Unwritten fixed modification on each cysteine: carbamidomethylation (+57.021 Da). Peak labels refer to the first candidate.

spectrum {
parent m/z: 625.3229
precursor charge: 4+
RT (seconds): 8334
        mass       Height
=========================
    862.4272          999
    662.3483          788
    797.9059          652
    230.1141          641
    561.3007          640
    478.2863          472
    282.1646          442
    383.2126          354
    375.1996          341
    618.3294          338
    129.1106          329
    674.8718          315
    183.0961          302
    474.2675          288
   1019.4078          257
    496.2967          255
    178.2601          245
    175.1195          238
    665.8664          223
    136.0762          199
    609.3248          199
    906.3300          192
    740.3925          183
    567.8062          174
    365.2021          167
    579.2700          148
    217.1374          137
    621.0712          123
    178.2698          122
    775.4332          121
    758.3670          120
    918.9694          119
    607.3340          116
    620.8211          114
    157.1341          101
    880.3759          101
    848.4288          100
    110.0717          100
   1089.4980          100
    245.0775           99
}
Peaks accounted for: 110.07 [Imm-H], 175.12 [y1+], 230.11 [internal QT], 245.08 [internal DE], 375.20 [y3+], 474.27 [y4+], 561.30 [y5+], 567.81 [b11++], 609.32 [b12-H2O++], 618.33 [b12++], 620.82 [precursor-H2O++++], 621.07 [precursor-NH3++++], 662.35 [y6+], 665.87 [b13-H2O++], 674.87 [b13++], 740.39 [b14++], 775.43 [y7+], 797.91 [b15++], 862.43 [b16++], 918.97 [b17++]
ID: RGLGVAEVSHQTIMDELTSVAER
Est. probability: 0.99
Elemental formula: C104H176N32O37S | Monoisotopic mass: 2497.2595 Da | Mass error: +1.2 ppm | Neutral mass: 2497.262 Da | Residues the ladder does not order: R1-Q11, A21-E22

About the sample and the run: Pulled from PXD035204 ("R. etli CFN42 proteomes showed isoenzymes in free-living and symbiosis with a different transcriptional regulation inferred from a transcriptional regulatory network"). Derived from Rhizobium etli CFN 42. Conditions of this sample: strain: CFN42; material: free-living cells; setting: free-living culture; time: 6 h growth; medium: minimal medium with ammonium chloride and succinate. Protease: trypsin. Data were collected with HCD fragmentation on LTQ.